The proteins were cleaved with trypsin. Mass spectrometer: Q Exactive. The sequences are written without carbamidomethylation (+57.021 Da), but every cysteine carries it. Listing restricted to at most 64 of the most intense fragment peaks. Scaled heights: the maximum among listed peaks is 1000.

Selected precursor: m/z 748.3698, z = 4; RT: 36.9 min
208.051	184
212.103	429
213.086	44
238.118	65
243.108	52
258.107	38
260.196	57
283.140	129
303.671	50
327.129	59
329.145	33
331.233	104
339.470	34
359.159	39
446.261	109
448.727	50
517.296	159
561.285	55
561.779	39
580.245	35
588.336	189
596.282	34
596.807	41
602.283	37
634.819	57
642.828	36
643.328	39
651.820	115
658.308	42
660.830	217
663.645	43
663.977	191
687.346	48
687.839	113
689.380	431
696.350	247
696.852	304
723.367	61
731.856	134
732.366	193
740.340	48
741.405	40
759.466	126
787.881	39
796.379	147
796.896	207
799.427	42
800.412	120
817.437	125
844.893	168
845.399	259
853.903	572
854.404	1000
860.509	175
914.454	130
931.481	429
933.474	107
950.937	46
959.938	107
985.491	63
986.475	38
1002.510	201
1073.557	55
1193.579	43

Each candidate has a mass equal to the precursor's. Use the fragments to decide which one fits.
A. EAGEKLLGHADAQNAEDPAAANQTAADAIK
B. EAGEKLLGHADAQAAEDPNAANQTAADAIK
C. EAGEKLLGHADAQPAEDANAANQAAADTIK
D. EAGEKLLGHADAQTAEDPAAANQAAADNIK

Answer: B
Matched ions (b and y): 16 for A, 21 for B, 13 for C and 6 for D.

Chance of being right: 99%
Assigned peaks: PN internal 212.103, DP internal 213.086, NQ internal 243.108, b3 258.107, y2 260.196, PNA internal 283.140, DPN internal 327.129, AADA internal 329.145, y3 331.233, y4 446.261, y5 517.296, b11^2+ 561.285, y6 588.336, b12^2+ 596.807, y13^2+ 642.828, y13^2+ M+1 643.328, b13-H2O^2+ 651.820, b13^2+ 660.830, b20^3+ 663.645, b14-H2O^2+ 687.346, b14-NH3^2+ 687.839, y7 689.380, b14^2+ 696.350, b14^2+ M+1 696.852, b15^2+ 731.856, b7 741.405, b16-NH3^2+ 787.881, b16^2+ 796.379, y8-H2O 799.427, y8-NH3 800.412, y8 817.437, b17-H2O^2+ 844.893, b17-NH3^2+ 845.399, b17^2+ 853.903, b17^2+ M+1 854.404, y9-NH3 914.454, y9 931.481, b19-NH3^2+ 950.937, y10-NH3 985.491, y10 1002.510, y11 1073.557